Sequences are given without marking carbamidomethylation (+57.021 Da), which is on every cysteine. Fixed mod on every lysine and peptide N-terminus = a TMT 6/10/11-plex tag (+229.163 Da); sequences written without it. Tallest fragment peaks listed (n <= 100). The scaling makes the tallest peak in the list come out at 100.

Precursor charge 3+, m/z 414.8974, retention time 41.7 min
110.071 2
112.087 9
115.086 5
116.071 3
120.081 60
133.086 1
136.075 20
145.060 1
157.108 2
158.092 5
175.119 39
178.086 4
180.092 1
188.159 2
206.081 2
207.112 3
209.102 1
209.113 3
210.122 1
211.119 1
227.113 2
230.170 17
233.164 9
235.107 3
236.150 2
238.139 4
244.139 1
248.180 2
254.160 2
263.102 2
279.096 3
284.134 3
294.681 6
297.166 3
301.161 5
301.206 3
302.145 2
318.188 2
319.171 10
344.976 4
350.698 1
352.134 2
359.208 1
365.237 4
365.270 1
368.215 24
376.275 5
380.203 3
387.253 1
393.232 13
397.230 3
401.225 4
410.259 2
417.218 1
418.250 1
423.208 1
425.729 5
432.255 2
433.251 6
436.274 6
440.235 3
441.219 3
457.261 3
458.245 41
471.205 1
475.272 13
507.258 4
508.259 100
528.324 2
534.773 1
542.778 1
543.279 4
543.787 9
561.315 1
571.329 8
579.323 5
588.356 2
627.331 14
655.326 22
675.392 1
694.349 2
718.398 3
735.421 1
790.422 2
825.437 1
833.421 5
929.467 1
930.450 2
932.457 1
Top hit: YDFIGSRR (99%)
Molecular formula: C53[13C]4H88N15[15N]O15; Calculated mass: 1241.6720 Da; Precursor error: -1.3 ppm; Cleavages seen: 6 of 7
Annotated peaks: b2 = 508.259; immonium F = 120.081; y4-NH3 = 458.245; y1 = 175.119; y6^2 = 368.215; b3 = 655.326; immonium Y = 136.075; intact tag = 230.170; a3 = 627.331; b1 = 393.232; y4 = 475.272; immonium R-NH3 = 112.087; y5-NH3 = 571.329; y5^2 = 294.681; y7^2 = 425.729; y7-NH3 = 833.421; y1-NH3 = 158.092; internal-GSR = 301.161; a1 = 365.237; y4^2 = 238.139; y3-NH3 = 401.225; y6-NH3 = 718.398; y4-H2O = 457.261; internal-DF-CO = 235.107; y1-H2O = 157.108; y5 = 588.356; internal-DF = 263.102; internal-GS = 145.060; internal-SR = 244.139; y6-H2O^2 = 359.208; y6 = 735.421; y3 = 418.250; y7-NH3^2 = 417.218; b5 = 825.437

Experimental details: Digestion protease: trypsin.